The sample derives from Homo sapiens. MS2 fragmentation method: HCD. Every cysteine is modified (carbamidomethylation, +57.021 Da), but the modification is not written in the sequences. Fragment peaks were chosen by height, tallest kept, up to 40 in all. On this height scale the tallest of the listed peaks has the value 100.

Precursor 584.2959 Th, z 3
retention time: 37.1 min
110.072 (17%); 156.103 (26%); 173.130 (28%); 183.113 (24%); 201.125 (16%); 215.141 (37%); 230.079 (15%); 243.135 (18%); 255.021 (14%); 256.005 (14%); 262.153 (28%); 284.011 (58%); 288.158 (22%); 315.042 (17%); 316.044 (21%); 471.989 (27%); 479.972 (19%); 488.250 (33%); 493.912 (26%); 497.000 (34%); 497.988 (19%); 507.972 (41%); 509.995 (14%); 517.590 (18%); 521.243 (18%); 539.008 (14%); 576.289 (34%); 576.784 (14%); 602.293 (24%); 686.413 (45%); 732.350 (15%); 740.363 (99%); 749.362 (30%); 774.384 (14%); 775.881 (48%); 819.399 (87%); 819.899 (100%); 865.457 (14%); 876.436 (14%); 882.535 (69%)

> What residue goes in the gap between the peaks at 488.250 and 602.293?
Spacing 114.043 -> asparagine (N), residue mass 114.043.

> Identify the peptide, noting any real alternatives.
1. LSAPGREPGHFNPESR (prob. 99%)

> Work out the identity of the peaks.
- y2, 262.153
- y4, 488.250
- y5, 602.293
- y6, 749.362
- y13 2+, 740.363
- y13 3+, 493.912
- y14 2+, 775.881
- y14 3+, 517.590
- y15 2+, 819.399
- b2, 201.125
- b9, 865.457
- b2-H2O, 183.113
- a2, 173.130
- imm. H, 110.072
- y15 2+ 13C, 819.899